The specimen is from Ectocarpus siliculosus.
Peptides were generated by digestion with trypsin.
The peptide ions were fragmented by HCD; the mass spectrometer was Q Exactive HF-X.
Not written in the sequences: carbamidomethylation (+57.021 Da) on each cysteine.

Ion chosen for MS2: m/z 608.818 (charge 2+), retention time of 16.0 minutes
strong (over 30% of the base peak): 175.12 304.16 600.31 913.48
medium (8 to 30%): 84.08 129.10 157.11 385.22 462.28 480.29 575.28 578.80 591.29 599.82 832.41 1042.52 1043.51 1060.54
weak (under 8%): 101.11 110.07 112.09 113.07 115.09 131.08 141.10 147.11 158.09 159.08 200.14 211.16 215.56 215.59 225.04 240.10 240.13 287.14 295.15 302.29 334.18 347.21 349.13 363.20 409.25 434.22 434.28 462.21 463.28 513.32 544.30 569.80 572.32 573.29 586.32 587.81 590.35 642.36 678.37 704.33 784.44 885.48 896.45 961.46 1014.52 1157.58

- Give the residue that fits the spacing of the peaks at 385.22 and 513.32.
  The spacing comes out at 128.10. That corresponds to lysine (K), residue mass 128.09.

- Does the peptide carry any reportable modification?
  No.

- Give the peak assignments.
  84.08: immonium K-NH3
101.11: immonium K
112.09: immonium R-NH3
157.11: y1-H2O
158.09: y1-NH3
175.12: y1
287.14: y2-NH3
304.16: y2
385.22: b3
513.32: b4
575.28: y5
599.82: precursor-H2O++
600.31: precursor-NH3++
642.36: b5
704.33: y6
784.44: b7
832.41: y7
896.45: b8-NH3
913.48: b8
961.46: y8
1014.52: a9
1042.52: b9
1043.51: y9-NH3
1060.54: y9

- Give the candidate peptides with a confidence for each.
  RVEKEAAEER
Assignment confidence: confident
Also possible: none